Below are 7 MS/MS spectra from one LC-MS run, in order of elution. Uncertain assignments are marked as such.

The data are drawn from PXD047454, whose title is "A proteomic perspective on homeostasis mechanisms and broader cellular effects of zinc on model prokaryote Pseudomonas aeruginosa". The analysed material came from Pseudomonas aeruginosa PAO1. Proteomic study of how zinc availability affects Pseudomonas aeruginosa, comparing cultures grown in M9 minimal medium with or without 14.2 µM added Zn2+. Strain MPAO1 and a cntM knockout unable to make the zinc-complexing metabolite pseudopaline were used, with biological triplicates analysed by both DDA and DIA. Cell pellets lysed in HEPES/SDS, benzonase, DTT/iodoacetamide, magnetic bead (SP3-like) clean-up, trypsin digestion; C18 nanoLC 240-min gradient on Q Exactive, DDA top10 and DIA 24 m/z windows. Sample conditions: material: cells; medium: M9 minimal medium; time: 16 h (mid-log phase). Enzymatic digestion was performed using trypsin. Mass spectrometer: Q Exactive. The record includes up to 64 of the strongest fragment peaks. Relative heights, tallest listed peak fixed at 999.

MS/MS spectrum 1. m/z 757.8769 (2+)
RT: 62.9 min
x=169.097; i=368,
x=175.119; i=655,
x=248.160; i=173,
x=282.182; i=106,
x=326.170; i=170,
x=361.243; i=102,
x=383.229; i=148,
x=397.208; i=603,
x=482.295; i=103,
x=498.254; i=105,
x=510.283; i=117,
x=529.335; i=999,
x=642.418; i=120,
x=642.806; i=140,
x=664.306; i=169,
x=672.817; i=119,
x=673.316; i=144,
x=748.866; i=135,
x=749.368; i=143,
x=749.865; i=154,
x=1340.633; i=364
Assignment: unidentified

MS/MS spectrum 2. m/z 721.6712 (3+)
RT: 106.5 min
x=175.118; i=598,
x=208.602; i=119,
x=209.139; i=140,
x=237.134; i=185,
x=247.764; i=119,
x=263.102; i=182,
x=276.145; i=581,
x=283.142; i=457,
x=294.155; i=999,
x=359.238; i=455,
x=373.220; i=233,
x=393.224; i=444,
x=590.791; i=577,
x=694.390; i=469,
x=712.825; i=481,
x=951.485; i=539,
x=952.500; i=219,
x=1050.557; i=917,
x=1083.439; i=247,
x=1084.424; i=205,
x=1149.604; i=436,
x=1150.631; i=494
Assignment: no confident match

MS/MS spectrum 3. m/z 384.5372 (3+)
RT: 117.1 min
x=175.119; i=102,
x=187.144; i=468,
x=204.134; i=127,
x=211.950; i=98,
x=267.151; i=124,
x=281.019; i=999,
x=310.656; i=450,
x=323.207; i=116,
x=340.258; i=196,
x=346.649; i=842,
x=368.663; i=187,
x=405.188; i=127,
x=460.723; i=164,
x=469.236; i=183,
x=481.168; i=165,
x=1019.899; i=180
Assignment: unassigned

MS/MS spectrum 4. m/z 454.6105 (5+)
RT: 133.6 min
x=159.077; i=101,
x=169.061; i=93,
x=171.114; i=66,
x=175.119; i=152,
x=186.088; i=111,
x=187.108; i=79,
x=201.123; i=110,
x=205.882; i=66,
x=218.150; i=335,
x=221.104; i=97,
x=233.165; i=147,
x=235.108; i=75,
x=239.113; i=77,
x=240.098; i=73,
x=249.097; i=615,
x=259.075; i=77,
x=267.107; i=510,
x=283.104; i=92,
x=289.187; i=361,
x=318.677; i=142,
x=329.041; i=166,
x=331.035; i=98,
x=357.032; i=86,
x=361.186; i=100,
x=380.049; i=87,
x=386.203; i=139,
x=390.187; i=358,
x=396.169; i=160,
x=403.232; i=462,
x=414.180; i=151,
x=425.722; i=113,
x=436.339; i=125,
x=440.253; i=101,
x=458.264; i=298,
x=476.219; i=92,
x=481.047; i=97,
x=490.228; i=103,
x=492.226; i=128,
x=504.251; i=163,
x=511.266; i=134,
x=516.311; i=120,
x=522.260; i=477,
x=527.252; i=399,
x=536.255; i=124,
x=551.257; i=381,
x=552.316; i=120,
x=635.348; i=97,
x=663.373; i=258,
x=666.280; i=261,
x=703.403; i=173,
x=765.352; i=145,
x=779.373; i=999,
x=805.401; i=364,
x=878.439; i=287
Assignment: unknown

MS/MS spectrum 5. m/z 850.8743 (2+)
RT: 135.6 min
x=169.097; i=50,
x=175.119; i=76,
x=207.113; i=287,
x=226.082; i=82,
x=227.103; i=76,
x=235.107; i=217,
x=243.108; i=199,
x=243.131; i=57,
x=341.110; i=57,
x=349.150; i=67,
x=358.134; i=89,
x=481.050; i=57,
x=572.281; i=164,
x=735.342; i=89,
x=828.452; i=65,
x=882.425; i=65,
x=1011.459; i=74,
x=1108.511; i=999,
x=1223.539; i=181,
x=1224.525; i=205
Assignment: unidentified
Several fragments fit a peptide of similar m/z: AYNQDPEFYSFYR (2+), giving y1 175.119, b2 235.107, b3 349.150, y4 572.281, y5 735.342, y7 1011.459, y8 1108.511, y9 1223.539

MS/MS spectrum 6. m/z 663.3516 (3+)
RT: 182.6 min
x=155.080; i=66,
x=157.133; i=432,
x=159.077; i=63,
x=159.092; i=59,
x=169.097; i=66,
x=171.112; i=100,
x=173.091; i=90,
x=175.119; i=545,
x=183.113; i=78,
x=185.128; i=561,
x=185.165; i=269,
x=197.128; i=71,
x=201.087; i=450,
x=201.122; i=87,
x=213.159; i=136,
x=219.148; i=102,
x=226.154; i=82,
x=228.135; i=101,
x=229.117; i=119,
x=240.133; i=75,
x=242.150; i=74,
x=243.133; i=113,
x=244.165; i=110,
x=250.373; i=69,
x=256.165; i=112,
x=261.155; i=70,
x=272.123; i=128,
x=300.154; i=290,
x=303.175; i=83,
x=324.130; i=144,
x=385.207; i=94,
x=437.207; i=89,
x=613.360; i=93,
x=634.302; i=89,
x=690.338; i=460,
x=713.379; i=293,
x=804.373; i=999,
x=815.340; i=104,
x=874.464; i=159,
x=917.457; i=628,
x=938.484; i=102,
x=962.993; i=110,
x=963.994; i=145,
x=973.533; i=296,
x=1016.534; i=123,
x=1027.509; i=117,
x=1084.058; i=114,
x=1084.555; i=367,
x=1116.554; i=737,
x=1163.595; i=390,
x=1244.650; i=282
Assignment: unidentified
Several fragments fit a peptide of similar m/z: EKLDNLIFVINC[Carbamidomethyl]NLQR (3+), giving y1 175.119, y5 690.338, b6 713.379, y6 804.373, y7 917.457, b8 973.533, y8 1016.534, y9 1163.595

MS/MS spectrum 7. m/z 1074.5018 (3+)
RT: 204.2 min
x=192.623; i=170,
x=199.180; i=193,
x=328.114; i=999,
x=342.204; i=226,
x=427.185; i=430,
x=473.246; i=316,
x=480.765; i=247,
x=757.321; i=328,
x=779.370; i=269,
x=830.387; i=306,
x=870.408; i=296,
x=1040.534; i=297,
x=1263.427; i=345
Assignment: LIDMLEDLDDVQNVYSNADIPDDVMAQLG, probability 0.60
Fragment annotation:
int(PDD)	328.114
int(PDDV)	427.185
b4	473.246
b7	830.387
b3	342.204
a2	199.180